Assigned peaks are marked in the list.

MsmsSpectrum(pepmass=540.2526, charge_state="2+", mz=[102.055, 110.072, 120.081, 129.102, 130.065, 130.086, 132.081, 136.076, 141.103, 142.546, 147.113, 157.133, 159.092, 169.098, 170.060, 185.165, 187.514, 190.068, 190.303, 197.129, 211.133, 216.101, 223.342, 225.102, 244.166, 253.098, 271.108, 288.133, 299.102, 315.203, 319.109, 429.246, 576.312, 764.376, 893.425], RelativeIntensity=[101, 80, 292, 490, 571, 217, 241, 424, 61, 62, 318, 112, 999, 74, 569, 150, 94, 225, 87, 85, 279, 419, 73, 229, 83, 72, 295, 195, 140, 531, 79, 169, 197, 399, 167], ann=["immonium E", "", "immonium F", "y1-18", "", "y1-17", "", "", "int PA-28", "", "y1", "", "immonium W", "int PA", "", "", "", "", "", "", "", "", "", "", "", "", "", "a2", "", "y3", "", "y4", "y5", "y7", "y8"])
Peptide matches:
#1 WEGMFNPAK: almost certain
Formula: C50H70N12O13S
Calculated mass: 1078.4906 Da
Matched intensity: 49%
Neutral mass: 1078.491 Da
Order not shown by the fragments: G3-M4, P7-A8

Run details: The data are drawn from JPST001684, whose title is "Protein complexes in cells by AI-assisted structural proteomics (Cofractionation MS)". The analysed material came from Bacillus subtilis subsp. subtilis str. 168. Experimental condition: strain: 168. The digesting enzyme was trypsin. The measurements were made on Q Exactive.